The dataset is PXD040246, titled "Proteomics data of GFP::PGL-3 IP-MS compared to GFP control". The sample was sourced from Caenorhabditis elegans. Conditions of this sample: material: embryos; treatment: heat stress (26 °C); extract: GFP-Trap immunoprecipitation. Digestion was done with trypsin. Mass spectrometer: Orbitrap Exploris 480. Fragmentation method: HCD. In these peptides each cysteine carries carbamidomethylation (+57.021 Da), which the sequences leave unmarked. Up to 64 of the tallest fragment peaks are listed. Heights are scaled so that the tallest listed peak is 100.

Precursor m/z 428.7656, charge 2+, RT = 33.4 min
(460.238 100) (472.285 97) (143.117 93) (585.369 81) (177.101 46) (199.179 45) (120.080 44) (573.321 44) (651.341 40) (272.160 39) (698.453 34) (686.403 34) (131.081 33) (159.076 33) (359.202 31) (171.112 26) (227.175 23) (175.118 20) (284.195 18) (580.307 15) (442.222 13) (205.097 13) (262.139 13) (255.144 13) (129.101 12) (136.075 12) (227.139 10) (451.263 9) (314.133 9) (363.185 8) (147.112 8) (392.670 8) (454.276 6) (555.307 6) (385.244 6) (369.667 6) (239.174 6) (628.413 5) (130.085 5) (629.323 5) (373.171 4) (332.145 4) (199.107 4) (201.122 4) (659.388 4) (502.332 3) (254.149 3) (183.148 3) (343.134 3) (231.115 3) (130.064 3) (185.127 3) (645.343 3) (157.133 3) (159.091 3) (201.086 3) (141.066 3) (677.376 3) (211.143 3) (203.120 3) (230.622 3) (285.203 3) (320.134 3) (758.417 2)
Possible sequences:
1) SALLLSPR (secure)
Modifications: none; Monoisotopic mass: 855.5178 Da; Mass error: -1.3 ppm; Cleavages seen: 5 of 7; Protein: Cell division cycle protein 27 homolog (mat-1, Q9N593); Position in protein: 620-627
Peaks accounted for: 175.118 -> y1, 359.202 -> y3, 472.285 -> y4, 698.453 -> y6, 159.076 -> b2, 272.160 -> b3, 385.244 -> b4, 255.144 -> y2-NH3, 454.276 -> y4-H2O, 141.066 -> b2-H2O, 254.149 -> b3-H2O, 131.081 -> a2